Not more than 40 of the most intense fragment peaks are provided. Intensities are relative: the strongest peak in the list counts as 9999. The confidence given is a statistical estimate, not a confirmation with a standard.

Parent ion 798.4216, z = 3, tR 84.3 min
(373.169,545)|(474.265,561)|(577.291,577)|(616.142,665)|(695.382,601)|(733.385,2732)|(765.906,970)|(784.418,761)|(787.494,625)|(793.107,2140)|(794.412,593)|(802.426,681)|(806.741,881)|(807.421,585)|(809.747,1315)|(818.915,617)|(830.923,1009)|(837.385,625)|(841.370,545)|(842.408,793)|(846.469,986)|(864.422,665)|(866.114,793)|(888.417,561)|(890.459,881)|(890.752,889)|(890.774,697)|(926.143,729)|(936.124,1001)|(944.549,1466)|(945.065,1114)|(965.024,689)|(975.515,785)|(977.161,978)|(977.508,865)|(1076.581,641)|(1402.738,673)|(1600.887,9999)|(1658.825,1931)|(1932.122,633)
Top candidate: NAGIETLIYTGIATEIGVESSVR
Match confidence: low
Neutral mass: 2392.243 Da
Peak labels:
- 577.291: y5
- 733.385: y7
- 846.469: y8
- 975.515: b9

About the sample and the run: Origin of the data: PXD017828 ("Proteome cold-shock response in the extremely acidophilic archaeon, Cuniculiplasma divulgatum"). The material is from Cuniculiplasma divulgatum. Recorded for this sample: strain: S5 (JCM 30642T); material: cells; medium: modified DSMZ medium 88. The digesting enzyme was trypsin.